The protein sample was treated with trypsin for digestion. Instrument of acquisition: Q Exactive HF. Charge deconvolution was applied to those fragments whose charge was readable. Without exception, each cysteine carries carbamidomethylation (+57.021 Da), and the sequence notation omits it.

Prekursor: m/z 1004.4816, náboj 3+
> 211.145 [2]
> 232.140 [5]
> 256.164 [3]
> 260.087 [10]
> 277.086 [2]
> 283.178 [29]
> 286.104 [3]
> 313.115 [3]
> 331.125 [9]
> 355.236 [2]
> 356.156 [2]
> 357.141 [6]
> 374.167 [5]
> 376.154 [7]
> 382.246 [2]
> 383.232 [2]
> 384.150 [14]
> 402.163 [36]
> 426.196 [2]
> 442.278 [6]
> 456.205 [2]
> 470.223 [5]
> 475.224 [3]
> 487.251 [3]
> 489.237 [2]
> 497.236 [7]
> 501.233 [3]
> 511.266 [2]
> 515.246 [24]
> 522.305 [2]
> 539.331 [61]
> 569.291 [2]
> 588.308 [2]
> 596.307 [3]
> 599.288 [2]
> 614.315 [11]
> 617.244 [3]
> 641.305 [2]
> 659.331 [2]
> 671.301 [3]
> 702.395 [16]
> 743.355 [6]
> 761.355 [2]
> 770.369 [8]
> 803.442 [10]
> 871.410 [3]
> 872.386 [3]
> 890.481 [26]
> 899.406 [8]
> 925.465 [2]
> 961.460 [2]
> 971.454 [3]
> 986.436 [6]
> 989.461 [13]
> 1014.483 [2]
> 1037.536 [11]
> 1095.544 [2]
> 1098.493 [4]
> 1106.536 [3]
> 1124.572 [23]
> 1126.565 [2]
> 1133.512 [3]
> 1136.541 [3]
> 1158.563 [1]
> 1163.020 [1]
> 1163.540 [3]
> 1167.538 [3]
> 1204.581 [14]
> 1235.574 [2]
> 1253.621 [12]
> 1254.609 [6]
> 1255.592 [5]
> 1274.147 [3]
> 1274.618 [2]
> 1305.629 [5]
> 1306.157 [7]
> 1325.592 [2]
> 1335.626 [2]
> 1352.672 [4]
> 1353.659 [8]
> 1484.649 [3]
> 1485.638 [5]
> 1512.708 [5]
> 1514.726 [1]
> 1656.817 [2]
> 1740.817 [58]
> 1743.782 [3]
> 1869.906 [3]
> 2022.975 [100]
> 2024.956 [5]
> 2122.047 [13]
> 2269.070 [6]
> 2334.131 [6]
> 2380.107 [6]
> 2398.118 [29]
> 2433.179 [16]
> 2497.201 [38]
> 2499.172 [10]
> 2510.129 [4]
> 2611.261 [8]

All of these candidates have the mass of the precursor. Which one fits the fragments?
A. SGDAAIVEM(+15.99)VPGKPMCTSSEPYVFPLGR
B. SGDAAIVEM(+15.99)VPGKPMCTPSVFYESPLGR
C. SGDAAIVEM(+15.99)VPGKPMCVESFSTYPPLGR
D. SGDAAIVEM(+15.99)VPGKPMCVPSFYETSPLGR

Option C: SGDAAIVEM(+15.99)VPGKPMCVESFSTYPPLGR.

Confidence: 99%
Assignments: 2022.975: y18, 539.331: y5, 1740.817: y15, 2497.201: y22, 402.163: b5, 283.178: int PGK, 2398.118: y21, 890.481: y8, 515.246: b6, 1124.572: y10, 702.395: y6, 384.150: b5-H2O, 989.461: b10, 2122.047: y19, 1253.621: y11, 614.315: b7, 1037.536: y9, 803.442: y7, 260.087: b3, 331.125: b4, 376.154: int VEM(+15.99), 497.236: b6-H2O, 1254.609: b13-NH3, 2269.070: y20, 2380.107: y21-H2O, 743.355: b8, 2334.131: y21-CH4SO, 442.278: y4, 1512.708: y13, 1305.629: y23++, 232.140: y2, 374.167: a5, 1352.672: y12, 671.301: int PGKPMC, 872.386: b9-H2O, 487.251: a6, 596.307: b7-H2O, 313.115: b4-H2O, 971.454: b10-H2O, 256.164: int AAI, 475.224: int VEM(+15.99)V, 871.410: b17-NH3++, 617.244: int PMCVE, 277.086: int EM(+15.99), 511.266: int PGKPM, 522.305: y5-NH3, 925.465: b10-CH4SO, 382.246: int VPGK, 355.236: int AAIV, 211.145: int PL, 489.237: int IVEM(+15.99), 961.460: a10, 1325.592: b25-NH3++